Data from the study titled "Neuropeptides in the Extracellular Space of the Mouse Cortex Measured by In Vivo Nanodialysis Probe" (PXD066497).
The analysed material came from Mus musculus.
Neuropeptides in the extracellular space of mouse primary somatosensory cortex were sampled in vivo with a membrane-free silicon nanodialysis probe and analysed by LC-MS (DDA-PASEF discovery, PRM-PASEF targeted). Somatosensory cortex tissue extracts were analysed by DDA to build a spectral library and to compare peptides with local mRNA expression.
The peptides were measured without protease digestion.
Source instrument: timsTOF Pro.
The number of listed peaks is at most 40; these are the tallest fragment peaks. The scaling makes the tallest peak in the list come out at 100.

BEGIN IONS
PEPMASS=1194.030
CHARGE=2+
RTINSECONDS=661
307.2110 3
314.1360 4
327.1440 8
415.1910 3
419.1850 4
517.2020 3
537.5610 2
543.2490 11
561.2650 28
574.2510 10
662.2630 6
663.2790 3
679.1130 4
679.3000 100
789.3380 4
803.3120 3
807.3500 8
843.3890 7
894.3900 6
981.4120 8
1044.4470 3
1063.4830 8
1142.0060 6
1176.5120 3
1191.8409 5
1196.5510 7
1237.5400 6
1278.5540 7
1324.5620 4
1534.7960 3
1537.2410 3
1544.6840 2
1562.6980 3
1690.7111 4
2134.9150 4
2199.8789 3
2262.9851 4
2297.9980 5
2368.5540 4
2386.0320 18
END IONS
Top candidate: AYPTQPGQGYSQQSSQPYGQQS (highly likely, 90%)
Modifications: none; Theoretical neutral mass: 2386.0462 Da; Explained intensity: 70%; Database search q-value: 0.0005; Residues the ladder does not order: A1-Q5, P6-Q8, G9-Y10, P17-Y18, G19-S22
Assignments:
m/z 679.3000: y6
m/z 561.2650: b5
m/z 543.2490: b5-18
m/z 1063.4830: b10
m/z 981.4120: y9
m/z 807.3500: y7
m/z 1278.5540: b12
m/z 843.3890: b8
m/z 662.2630: y6-17
m/z 894.3900: y8
m/z 1237.5400: y11
m/z 2297.9980: y21-18
m/z 2134.9150: y20-18
m/z 1324.5620: y12
m/z 419.1850: y4
m/z 789.3380: y7-18
m/z 1690.7111: b16-18
m/z 1562.6980: b15-18
m/z 415.1910: b4-18
m/z 1544.6840: y14